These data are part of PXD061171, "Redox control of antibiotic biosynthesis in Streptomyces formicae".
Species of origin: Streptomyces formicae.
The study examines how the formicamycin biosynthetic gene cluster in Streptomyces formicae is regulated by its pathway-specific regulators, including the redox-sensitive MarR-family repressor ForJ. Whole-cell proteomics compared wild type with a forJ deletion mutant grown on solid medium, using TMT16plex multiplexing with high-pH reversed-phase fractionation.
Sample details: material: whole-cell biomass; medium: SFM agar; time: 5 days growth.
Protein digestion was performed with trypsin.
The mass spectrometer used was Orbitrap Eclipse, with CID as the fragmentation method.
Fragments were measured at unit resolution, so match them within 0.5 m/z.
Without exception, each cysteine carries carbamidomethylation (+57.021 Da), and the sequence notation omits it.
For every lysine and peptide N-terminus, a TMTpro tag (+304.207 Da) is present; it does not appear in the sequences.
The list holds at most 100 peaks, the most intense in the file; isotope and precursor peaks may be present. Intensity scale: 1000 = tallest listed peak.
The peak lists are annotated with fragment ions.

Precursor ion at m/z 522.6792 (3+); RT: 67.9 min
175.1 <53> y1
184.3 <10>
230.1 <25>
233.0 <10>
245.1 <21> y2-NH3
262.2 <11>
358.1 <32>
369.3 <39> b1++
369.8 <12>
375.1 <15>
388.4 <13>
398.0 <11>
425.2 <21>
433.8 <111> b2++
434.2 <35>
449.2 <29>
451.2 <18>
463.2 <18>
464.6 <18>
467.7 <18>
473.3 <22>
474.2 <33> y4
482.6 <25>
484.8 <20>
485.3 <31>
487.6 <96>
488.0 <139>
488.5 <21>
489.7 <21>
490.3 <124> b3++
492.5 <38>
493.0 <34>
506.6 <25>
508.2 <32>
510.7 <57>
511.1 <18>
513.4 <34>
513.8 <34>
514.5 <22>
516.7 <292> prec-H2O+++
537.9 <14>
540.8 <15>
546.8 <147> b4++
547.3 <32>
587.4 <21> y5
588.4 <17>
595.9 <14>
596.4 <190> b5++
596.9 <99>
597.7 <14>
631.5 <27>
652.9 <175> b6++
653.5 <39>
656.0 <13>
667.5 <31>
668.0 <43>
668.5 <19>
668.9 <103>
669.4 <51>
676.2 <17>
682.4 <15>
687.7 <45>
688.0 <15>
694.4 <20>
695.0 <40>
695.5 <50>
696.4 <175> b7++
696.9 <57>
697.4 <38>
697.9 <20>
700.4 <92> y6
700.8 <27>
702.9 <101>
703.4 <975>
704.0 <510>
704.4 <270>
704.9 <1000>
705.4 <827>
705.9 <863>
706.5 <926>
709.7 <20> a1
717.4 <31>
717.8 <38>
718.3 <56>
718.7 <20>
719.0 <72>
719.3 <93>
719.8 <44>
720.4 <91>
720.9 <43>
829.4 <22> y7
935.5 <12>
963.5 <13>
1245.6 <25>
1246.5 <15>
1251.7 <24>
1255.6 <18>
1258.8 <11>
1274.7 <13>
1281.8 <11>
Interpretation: KELLVLSR
Match probability: 90%
Modifications: only the fixed ones; Molecular formula: C59[13C]14H130N14[15N]4O18; Precursor error: -0.2 ppm; Intensity explained: 16%; Bond coverage: 7 of 7; Taxon: Streptomyces formicae